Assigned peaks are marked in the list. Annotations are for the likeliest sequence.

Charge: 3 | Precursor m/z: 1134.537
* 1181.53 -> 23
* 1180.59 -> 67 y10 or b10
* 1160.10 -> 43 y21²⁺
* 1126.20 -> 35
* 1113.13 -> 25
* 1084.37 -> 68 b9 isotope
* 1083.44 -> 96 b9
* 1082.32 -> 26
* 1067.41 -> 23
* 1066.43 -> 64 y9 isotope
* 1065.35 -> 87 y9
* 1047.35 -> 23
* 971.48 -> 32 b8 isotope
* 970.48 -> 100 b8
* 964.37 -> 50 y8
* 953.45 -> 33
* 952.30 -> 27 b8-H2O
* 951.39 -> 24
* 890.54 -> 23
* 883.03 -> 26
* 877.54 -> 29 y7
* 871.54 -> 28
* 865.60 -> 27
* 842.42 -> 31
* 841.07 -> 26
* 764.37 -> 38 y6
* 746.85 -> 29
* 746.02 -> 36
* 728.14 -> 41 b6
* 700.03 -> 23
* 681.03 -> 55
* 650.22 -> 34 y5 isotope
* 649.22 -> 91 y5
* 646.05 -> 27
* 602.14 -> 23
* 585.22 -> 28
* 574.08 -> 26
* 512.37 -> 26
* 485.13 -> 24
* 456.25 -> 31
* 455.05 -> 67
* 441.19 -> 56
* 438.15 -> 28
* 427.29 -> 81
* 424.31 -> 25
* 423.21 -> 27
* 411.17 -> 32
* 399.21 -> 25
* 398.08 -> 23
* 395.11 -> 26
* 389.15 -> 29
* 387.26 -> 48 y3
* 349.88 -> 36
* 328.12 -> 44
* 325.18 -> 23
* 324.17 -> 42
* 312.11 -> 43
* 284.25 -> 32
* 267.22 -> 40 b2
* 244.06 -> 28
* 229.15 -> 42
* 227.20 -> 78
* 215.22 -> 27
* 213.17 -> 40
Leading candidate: EHTAC[Carbamidomethyl]EIELPEPVSNGFPDVDTSIDFDVLR - 90%
Calculated mass: 3400.5769 Da | Share of listed intensity explained: 38% | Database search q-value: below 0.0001 | Taxon: Bacillus subtilis | Measured neutral mass: 3400.589 Da | Stretches of unproven order: E1-H2, T3-E6, I7-E8, P10-D21, F26-D27, V28-R30

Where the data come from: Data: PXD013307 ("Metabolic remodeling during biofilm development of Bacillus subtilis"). Sample: Bacillus subtilis subsp. subtilis NCIB 3610 = ATCC 6051 = DSM 10. Sample details: strain: NCIB 3610; material: pellicle biofilm cells; time: 28 h. The enzyme used for digestion was trypsin. Fragmentation used: HCD. Expect fragment mass errors of up to 0.5 m/z.